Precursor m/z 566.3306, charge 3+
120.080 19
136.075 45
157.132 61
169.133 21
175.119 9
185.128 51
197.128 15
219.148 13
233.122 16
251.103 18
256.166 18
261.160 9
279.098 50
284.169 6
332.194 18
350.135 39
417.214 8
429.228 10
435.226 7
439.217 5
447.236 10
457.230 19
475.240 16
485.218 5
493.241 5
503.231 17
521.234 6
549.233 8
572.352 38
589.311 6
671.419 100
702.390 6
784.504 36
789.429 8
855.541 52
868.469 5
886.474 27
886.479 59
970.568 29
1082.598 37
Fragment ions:
y(2)+ +HK	284.169
y(3)+ +Y	447.236
y(5)+ +AA	589.311
y(6)+ +L	702.390
y(7)+ +S	789.429
y(8)+ +P	886.479
y(10)+ +PV	1082.598
b(2)+ +AL	185.128
b(3)+ +A	256.166
y(3)-H2O+	429.228
y(8)-H2O+	868.469
y(8)-NH3++	435.226
a(2)+	157.132
immonium F	120.080
immonium Y	136.075
Match: ALAIFVPVPSLAAYHK
Confidence in the match: 0.99
Not ruled out: none
Chemical formula: C83H129N19O19
Calculated mass: 1695.9712 Da
Precursor mass error: -0.7 ppm
Intensity explained: 38%
Bond coverage: 9 of 15
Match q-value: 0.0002
Order not fixed by the main ion series: A1-L2, I4-V6, P7-V8, H15-K16

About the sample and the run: Protease for the digest: trypsin.